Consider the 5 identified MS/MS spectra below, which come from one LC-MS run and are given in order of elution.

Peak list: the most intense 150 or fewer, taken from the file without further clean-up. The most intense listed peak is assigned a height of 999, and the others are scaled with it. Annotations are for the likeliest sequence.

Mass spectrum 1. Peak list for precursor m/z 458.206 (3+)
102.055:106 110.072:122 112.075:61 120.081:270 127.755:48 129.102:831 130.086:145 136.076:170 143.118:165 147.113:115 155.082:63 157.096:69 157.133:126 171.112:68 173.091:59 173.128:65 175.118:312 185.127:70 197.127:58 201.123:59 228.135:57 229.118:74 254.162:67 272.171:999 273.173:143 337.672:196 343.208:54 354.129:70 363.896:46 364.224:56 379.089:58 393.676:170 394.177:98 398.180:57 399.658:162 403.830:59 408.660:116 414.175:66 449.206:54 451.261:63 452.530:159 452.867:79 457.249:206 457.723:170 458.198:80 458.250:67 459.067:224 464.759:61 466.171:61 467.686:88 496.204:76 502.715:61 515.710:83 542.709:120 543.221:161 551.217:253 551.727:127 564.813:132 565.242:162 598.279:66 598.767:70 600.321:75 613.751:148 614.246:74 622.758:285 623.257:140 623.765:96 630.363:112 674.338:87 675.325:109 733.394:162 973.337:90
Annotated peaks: [(175.118, "y1"), (272.171, "y2"), (408.660, "y6++"), (466.171, "y7++"), (515.710, "y8++"), (565.242, "y9++"), (622.758, "y10++"), (551.217, "b9++"), (254.162, "y2-H2O"), (399.658, "y6-H2O++"), (613.751, "y10-H2O++"), (354.129, "b6-NH3++"), (542.709, "b9-NH3++"), (452.530, "p-NH3+++"), (136.076, "imm(Y)"), (273.173, "y2 isotope"), (452.867, "p-NH3+++ isotope"), (623.257, "y10++ isotope")]
Peptide call: KDVVDEVYDPR with a calcium ion in place of two protons (+37.947 Da); the site is not settled, probability 0.90
Measured neutral mass: 1371.596 Da

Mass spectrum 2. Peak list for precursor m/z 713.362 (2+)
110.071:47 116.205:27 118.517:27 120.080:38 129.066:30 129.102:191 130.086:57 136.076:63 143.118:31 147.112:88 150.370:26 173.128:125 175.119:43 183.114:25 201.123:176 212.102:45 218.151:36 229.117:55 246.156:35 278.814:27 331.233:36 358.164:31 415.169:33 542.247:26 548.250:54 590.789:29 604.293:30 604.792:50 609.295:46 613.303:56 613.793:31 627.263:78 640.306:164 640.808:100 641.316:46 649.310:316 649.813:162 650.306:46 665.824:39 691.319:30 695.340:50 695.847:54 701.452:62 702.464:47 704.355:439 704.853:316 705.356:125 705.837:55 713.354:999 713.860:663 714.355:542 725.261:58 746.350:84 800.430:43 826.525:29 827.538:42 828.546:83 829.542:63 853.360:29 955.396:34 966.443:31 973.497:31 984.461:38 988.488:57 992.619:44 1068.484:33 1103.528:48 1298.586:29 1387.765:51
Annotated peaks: [(147.112, "y1"), (218.151, "y2"), (331.233, "y3"), (701.452, "y6"), (613.303, "y10++"), (201.123, "b2"), (725.261, "b6"), (853.360, "b7"), (966.443, "b8"), (548.250, "b9++"), (604.792, "b10++"), (640.306, "b11++"), (129.102, "y1-H2O"), (130.086, "y1-NH3"), (604.293, "y10-H2O++"), (183.114, "b2-H2O"), (173.128, "a2"), (704.355, "p-H2O++"), (713.354, "p++"), (640.808, "b11++ isotope"), (704.853, "p-H2O++ isotope"), (705.356, "p-H2O++ 2nd isotope"), (713.860, "p++ isotope")]
Peptide call: SLLEEDKIELAK and a calcium ion in place of two protons (+37.947 Da), position not fixed by the fragments, probability 0.90
Measured neutral mass: 1424.709 Da

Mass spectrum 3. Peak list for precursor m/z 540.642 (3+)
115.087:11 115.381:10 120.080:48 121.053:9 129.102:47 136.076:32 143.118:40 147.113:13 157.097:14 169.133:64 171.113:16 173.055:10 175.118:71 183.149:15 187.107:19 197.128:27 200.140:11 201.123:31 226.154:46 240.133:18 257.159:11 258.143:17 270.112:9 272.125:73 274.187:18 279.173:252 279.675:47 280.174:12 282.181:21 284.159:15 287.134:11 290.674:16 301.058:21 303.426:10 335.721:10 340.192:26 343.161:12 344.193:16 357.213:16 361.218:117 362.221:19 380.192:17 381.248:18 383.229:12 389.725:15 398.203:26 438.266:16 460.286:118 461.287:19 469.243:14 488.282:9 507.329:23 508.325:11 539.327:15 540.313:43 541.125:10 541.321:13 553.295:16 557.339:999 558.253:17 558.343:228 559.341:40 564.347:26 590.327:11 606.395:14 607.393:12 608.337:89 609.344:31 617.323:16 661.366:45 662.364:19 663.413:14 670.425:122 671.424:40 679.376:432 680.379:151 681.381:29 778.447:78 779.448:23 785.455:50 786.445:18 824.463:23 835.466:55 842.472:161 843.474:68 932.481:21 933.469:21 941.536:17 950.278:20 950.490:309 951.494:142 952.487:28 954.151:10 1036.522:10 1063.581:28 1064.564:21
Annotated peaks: [(175.118, "y1"), (274.187, "y2"), (361.218, "y3"), (460.286, "y4"), (557.339, "y5"), (279.173, "y5++"), (670.425, "y6"), (785.455, "y7"), (842.472, "y8"), (941.536, "y9"), (173.055, "b2"), (398.203, "b4"), (608.337, "b6"), (679.376, "b7"), (340.192, "b7++"), (778.447, "b8"), (389.725, "b8++"), (835.466, "b9"), (950.490, "b10"), (1063.581, "b11"), (257.159, "y2-NH3"), (344.193, "y3-NH3"), (824.463, "y8-H2O"), (380.192, "b4-H2O"), (590.327, "b6-H2O"), (661.366, "b7-H2O"), (932.481, "b10-H2O"), (933.469, "b10-NH3"), (129.102, "int. VG-CO"), (143.118, "int. AV-CO"), (157.097, "int. VG"), (169.133, "int. PV-CO"), (171.113, "int. AV"), (187.107, "int. VS"), (197.128, "int. PV"), (226.154, "int. PK"), (272.125, "int. VGD"), (282.181, "int. PIA"), (284.159, "int. PVS"), (343.161, "int. AVGD"), (381.248, "int. PIAV"), (383.229, "int. PVSV"), (507.329, "int. PKPIA"), (553.295, "int. PIAVGD"), (606.395, "int. PKPIAV"), (279.675, "y5++ isotope"), (280.174, "y5++ 2nd isotope"), (362.221, "y3 isotope"), (461.287, "y4 isotope"), (558.343, "y5 isotope"), (559.341, "y5 2nd isotope"), (607.393, "int. PKPIAV isotope"), (609.344, "b6 isotope"), (662.364, "b7-H2O isotope"), (671.424, "y6 isotope"), (680.379, "b7 isotope"), (681.381, "b7 2nd isotope"), (779.448, "b8 isotope"), (843.474, "y8 isotope"), (951.494, "b10 isotope")]
Peptide call: N[Deamidated]GPKPIAVGDLPVSVR, probability 0.99
Backbone bonds with an ion: 12 of 15
Measured neutral mass: 1618.904 Da

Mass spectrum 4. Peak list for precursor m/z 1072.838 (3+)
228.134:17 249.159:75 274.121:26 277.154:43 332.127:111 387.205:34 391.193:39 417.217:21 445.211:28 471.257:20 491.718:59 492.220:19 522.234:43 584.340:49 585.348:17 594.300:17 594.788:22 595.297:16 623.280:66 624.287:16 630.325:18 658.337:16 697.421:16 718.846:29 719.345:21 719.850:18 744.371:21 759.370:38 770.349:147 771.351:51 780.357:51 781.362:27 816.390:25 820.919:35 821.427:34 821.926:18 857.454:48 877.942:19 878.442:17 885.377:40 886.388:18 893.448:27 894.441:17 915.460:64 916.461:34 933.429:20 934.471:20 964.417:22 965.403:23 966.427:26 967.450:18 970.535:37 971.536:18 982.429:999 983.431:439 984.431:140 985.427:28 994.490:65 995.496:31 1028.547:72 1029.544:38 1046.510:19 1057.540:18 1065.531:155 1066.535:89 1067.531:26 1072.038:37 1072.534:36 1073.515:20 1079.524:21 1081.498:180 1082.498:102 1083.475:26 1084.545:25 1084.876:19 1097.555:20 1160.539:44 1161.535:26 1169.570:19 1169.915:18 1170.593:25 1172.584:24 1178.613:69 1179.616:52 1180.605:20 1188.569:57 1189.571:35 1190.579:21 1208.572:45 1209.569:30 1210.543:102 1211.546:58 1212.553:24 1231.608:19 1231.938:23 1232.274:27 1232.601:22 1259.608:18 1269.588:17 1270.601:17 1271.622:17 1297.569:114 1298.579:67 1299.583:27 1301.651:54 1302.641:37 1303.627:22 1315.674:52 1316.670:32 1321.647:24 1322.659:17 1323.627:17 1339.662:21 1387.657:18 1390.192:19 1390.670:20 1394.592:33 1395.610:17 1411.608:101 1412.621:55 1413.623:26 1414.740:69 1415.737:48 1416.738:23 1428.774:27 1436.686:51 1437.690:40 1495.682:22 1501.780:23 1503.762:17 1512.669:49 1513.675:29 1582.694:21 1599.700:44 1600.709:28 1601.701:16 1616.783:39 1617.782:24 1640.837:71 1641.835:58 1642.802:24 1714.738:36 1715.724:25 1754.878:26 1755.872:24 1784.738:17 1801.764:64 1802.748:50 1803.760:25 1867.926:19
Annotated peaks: [(391.193, "y3"), (522.234, "y4"), (623.280, "y5"), (770.349, "y6"), (885.377, "y7"), (982.429, "y8"), (491.718, "y8++"), (1081.498, "y9"), (1210.543, "y10"), (1297.569, "y11"), (1411.608, "y12"), (1512.669, "y13"), (1599.700, "y14"), (1714.738, "y15"), (1801.764, "y16"), (332.127, "b3"), (445.211, "b4"), (630.325, "b6"), (759.370, "b7"), (816.390, "b8"), (915.460, "b9"), (1028.547, "b10"), (1188.569, "b11"), (594.788, "b11++"), (1301.651, "b12"), (1414.740, "b13"), (1501.780, "b14"), (1616.783, "b15"), (964.417, "y8-H2O"), (965.403, "y8-NH3"), (1394.592, "y12-NH3"), (1784.738, "y16-NH3"), (417.217, "a4"), (274.121, "int. LC[Carbamidomethyl]"), (387.205, "int. LC[Carbamidomethyl]L"), (492.220, "y8++ isotope"), (624.287, "y5 isotope"), (771.351, "y6 isotope"), (886.388, "y7 isotope"), (916.461, "b9 isotope"), (983.431, "y8 isotope"), (984.431, "y8 2nd isotope"), (985.427, "y8 3rd isotope"), (1029.544, "b10 isotope"), (1082.498, "y9 isotope"), (1189.571, "b11 isotope"), (1190.579, "b11 2nd isotope"), (1211.546, "y10 isotope"), (1212.553, "y10 2nd isotope"), (1298.579, "y11 isotope"), (1299.583, "y11 2nd isotope"), (1412.621, "y12 isotope"), (1413.623, "y12 2nd isotope"), (1415.737, "b13 isotope"), (1416.738, "b13 2nd isotope"), (1513.675, "y13 isotope"), (1600.709, "y14 isotope"), (1601.701, "y14 2nd isotope"), (1617.782, "b15 isotope")]
Peptide call: MAEIGKEGVLC[Carbamidomethyl]LLSDSTNSEVPDFTMSER picked at isotope +1, probability 0.99
Backbone bonds with an ion: 23 of 28
Measured neutral mass: 3215.492 Da (M+1 peak)

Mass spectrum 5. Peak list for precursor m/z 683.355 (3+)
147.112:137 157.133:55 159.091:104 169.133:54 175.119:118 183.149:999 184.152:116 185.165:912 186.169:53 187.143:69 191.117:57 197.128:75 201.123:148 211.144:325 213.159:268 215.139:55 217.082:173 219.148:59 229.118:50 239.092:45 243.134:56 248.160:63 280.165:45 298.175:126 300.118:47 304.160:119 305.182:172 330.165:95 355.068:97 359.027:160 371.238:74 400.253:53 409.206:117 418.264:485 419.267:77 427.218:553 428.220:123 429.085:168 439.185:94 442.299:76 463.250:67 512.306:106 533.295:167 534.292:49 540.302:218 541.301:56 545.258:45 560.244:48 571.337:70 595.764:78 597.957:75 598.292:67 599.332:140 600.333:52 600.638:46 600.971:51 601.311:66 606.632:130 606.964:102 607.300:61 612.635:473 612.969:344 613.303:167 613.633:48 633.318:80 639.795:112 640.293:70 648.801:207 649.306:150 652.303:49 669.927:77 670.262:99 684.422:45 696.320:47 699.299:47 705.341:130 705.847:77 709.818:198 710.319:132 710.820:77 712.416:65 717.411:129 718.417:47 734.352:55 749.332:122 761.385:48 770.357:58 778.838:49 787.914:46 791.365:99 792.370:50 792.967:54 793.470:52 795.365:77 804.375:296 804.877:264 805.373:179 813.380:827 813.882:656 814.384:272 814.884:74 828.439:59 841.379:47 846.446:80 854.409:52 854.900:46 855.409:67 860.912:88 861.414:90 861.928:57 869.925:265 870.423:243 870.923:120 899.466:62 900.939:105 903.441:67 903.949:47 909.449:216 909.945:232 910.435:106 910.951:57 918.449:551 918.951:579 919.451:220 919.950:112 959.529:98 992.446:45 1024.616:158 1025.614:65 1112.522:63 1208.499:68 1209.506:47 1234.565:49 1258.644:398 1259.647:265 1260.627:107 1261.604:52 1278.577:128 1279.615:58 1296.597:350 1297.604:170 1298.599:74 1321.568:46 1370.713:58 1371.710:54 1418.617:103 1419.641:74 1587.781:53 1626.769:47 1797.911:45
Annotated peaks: [(147.112, "y1"), (248.160, "y2"), (305.182, "y3"), (418.264, "y4"), (533.295, "y5"), (717.411, "y7"), (846.446, "y8"), (959.529, "y9"), (1296.597, "y12"), (648.801, "y12++"), (705.341, "y13++"), (813.380, "y15++"), (869.925, "y16++"), (918.449, "y17++"), (612.635, "y17+++"), (213.159, "b2"), (400.253, "y4-H2O"), (201.123, "y4-NH3++"), (828.439, "y8-H2O"), (1278.577, "y12-H2O"), (639.795, "y12-H2O++"), (804.375, "y15-H2O++"), (860.912, "y16-H2O++"), (909.449, "y17-H2O++"), (185.165, "a2"), (169.133, "int. VP-CO"), (183.149, "int. PI-CO"), (197.128, "int. VP"), (211.144, "int. PI"), (215.139, "int. EI-CO"), (217.082, "int. SE"), (229.118, "int. ID"), (243.134, "int. EI"), (280.165, "int. PIS-H2O"), (298.175, "int. PIS"), (330.165, "int. ISE"), (427.218, "int. PISE"), (540.302, "int. PISEI"), (184.152, "int. PI-CO isotope"), (186.169, "a2 isotope"), (419.267, "y4 isotope"), (428.220, "int. PISE isotope"), (541.301, "int. PISEI isotope"), (612.969, "y17+++ isotope"), (613.303, "y17+++ 2nd isotope"), (613.633, "y17+++ 3rd isotope"), (640.293, "y12-H2O++ isotope"), (649.306, "y12++ isotope"), (705.847, "y13++ isotope"), (718.417, "y7 isotope"), (804.877, "y15-H2O++ isotope"), (805.373, "y15-H2O++ 2nd isotope"), (813.882, "y15++ isotope"), (814.384, "y15++ 2nd isotope"), (814.884, "y15++ 3rd isotope"), (861.414, "y16-H2O++ isotope"), (870.423, "y16++ isotope"), (870.923, "y16++ 2nd isotope"), (909.945, "y17-H2O++ isotope"), (918.951, "y17++ isotope"), (919.451, "y17++ 2nd isotope"), (919.950, "y17++ 3rd isotope"), (1297.604, "y12 isotope"), (1298.599, "y12 2nd isotope")]
Peptide call: IVPISEIPSDLEAIDIGTK with a calcium ion in place of two protons (+37.947 Da); the site is not settled, probability 0.90
Measured neutral mass: 2047.043 Da

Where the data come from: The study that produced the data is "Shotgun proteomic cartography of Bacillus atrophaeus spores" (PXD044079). The sample originates from Bacillus atrophaeus ATCC 9372. Experimental condition: strain: ATCC 9372; material: spores; extract: SDS-PAGE single band, trypsin digest. Proteins were digested with trypsin. Mass spectrometer used: Q Exactive HF.